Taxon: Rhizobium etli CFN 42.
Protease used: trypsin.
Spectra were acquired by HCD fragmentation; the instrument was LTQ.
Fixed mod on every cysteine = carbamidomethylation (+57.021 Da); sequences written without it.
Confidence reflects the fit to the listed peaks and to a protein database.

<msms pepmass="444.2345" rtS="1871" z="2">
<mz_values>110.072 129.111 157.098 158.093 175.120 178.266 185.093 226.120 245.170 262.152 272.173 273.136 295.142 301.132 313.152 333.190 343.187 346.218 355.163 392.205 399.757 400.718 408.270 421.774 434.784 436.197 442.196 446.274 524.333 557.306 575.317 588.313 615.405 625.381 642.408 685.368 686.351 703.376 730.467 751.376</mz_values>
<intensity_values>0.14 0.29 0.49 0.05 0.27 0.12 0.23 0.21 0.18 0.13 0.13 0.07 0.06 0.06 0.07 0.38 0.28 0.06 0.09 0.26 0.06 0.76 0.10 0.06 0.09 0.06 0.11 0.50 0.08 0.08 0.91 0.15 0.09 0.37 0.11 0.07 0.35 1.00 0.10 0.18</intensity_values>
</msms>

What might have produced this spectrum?
SPQEIASR
Probability: 99%

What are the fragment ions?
{"157.098": "a2", "158.093": "y1-NH3", "175.120": "y1", "185.093": "b2", "226.120": "internal PQ", "262.152": "y2", "295.142": "b3-H2O", "313.152": "b3", "333.190": "y3", "343.187": "y6-H2O++", "355.163": "internal PQE", "392.205": "y7-NH3++", "400.718": "y7++", "442.196": "b4", "446.274": "y4", "557.306": "y5-H2O", "575.317": "y5", "685.368": "y6-H2O", "686.351": "y6-NH3", "703.376": "y6"}

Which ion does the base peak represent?
m/z 703.376 is assigned as y6, that is, the last 6 residues (QEIASR), charge 1+.